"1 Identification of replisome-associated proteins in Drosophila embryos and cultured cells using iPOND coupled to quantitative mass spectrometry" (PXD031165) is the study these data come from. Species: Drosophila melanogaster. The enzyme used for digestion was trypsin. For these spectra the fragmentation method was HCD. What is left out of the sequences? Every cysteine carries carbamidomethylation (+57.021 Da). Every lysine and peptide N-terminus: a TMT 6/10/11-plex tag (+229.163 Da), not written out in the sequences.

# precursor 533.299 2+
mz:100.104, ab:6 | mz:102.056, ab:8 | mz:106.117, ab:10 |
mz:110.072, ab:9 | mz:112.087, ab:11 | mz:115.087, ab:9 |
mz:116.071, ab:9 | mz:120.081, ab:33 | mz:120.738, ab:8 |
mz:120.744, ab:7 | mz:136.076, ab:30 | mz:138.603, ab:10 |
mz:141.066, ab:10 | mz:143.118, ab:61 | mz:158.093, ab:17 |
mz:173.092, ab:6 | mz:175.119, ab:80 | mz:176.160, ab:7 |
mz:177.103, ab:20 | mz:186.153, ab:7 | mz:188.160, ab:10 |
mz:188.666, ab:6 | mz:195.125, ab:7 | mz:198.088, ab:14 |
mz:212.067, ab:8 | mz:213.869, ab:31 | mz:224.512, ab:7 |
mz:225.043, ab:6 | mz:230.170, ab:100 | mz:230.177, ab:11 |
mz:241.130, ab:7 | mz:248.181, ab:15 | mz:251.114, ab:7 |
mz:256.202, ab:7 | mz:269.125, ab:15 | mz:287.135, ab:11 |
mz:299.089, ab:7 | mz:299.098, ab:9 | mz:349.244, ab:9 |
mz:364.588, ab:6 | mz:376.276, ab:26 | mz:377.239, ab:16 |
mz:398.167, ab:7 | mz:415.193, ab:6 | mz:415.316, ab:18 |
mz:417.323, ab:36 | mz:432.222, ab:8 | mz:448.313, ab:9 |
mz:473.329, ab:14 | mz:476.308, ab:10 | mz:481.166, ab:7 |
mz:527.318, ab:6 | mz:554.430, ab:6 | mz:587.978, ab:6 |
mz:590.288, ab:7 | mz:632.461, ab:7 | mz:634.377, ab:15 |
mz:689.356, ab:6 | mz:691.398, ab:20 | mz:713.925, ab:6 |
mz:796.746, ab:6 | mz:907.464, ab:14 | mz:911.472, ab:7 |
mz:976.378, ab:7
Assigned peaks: y1 = 175.12, y4 = 432.22, y6 = 590.29, y7 = 689.36, b1 = 377.24, b2 = 476.31, b4 = 634.38, b5 = 691.40, y1-NH3 = 158.09, y2-NH3 = 287.14, y4-NH3 = 415.19, a1 = 349.24, a2 = 448.31, Imm-E = 102.06, Imm-R-NH3 = 112.09, Imm-F = 120.08, cleaved tag = 230.17
Candidates:
  FVGTGAER | confident
Modified residues: only the fixed ones
Formula: C44[13C]4H77N12[15N]O14
Calculated monoisotopic mass: 1064.5817 Da
Bonds covered: 5 of 7
Protein match: Ubiquitin carboxyl-terminal hydrolase (Usp5, Q9VZU7)
Order not fixed by the main ion series: G3-T4, A6-E7